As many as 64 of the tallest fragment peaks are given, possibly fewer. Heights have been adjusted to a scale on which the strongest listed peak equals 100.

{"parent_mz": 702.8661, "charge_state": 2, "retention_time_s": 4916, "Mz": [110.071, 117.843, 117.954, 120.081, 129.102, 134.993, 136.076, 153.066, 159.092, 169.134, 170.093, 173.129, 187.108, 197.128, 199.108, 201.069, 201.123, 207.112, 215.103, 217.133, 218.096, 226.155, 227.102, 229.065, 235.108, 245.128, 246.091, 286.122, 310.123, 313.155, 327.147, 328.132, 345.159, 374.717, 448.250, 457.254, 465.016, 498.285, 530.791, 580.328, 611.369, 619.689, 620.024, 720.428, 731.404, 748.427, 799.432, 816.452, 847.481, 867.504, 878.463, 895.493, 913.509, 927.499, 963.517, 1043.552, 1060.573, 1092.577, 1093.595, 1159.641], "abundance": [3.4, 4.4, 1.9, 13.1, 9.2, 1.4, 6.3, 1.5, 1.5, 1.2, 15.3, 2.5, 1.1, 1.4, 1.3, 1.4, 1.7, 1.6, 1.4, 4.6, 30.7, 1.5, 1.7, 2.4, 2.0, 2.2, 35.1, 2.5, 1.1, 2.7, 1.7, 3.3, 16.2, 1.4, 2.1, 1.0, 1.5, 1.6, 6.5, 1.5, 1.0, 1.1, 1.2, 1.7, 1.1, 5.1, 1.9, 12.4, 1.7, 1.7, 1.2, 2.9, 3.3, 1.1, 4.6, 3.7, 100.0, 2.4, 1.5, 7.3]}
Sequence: NMVPFPRLHFF
Confidence: 0.99
Competing matches: nothing close
Mods: none | Formula: C69H97N17O13S | Monoisotopic mass: 1403.7172 Da | Error: +0.3 ppm | Share of listed intensity explained: 76% | Cleavages seen: 5 of 10 | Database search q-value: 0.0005 | Stretches of unproven order: N1-M2, P6-H9
Matched peaks:
313.155	y2
816.452	y6
963.517	y7
1060.573	y8
530.791	y8++
1159.641	y9
580.328	y9++
246.091	b2
345.159	b3
1092.577	b9
799.432	y6-NH3
1043.552	y8-NH3
229.065	b2-NH3
327.147	b3-H2O
328.132	b3-NH3
218.096	a2
169.134	internal VP-CO
197.128	internal VP
217.133	internal PF-CO
245.128	internal PF
498.285	internal PFPR
611.369	internal PFPRL
748.427	internal PFPRLH
110.071	immonium H
120.081	immonium F

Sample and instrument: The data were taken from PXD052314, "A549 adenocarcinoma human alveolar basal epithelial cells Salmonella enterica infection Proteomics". The study's record names Escherichia coli and Homo sapiens. Experimental condition: strain: A549; material: cells. No protease was used to prepare these peptides. Acquired on Orbitrap Exploris 480 with HCD.